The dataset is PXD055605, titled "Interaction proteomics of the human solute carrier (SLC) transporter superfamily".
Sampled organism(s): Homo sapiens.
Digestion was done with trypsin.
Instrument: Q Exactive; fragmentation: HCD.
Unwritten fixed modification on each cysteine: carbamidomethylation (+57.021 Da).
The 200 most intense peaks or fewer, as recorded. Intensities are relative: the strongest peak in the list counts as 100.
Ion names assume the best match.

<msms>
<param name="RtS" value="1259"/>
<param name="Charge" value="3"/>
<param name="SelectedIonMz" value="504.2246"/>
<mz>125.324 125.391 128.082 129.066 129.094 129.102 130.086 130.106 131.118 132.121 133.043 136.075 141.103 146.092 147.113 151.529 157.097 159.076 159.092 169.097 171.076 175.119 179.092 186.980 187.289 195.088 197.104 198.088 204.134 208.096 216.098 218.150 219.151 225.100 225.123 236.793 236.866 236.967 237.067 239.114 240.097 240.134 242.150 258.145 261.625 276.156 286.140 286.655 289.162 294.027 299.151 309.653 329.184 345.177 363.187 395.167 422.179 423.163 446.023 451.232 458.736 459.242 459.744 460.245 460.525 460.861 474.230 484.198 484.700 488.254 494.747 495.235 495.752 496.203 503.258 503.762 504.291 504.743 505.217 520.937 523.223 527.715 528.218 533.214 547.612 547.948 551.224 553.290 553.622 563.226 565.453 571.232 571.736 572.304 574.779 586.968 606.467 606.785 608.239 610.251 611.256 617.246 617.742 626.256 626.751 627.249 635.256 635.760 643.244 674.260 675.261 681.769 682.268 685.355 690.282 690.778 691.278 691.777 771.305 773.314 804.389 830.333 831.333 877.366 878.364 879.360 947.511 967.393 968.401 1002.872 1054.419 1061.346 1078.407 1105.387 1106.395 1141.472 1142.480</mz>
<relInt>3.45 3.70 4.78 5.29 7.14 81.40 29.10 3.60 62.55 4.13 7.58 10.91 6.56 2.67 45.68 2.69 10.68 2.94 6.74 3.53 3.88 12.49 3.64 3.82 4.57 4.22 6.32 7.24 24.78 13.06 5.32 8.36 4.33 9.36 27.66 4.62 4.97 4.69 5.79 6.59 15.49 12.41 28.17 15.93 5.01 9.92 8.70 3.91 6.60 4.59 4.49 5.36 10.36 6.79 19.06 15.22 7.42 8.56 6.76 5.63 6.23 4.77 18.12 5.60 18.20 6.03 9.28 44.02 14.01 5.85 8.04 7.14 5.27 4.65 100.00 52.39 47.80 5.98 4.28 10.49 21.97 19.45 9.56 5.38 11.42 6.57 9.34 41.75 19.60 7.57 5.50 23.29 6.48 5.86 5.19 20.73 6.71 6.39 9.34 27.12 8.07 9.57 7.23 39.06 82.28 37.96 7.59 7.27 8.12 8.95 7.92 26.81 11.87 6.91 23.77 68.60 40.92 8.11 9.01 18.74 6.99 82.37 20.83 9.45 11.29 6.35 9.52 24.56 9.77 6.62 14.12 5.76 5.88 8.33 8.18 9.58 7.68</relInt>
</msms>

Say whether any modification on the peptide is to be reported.
No modification to report.

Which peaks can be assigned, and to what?
129.102 is y1-H2O | 130.086 is y1-NH3 | 130.106 is y1-H2O 13C | 133.043 is imm C(cam) | 136.075 is imm Y | 147.113 is y1 | 195.088 is internal-HG | 197.104 is internal-SH-CO | 198.088 is internal-QS-H2O | 216.098 is internal-QS | 225.100 is internal-SH | 225.123 is b2-NH3 | 242.150 is b2 | 258.145 is y2-H2O | 276.156 is y2 | 345.177 is y3-H2O | 363.187 is y3 | 484.198 is y8++ | 484.700 is y8++ 13C | 523.223 is y4 | 527.715 is y9++ | 528.218 is y9++ 13C | 571.232 is y10++ | 571.736 is y10++ 13C | 610.251 is y5 | 611.256 is y5 13C | 626.256 is y11-H2O++ | 626.751 is y11-NH3++ | 627.249 is y11-NH3++ 13C | 635.256 is y11++ | 635.760 is y11++ 13C | 674.260 is b12-NH3++ | 690.282 is y12-H2O++ | 690.778 is y12-NH3++ | 691.278 is y12-NH3++ 13C | 691.777 is y12-NH3++ 13C2 | 773.314 is y6 | 830.333 is y7 | 831.333 is y7 13C | 967.393 is y8 | 968.401 is y8 13C | 1054.419 is y9

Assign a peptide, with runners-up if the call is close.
{"LQQSSHGYSCSEK": "99%"}

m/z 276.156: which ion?
The m/z 276.156 peak is y2, meaning the last 2 residues (EK), charge 1+.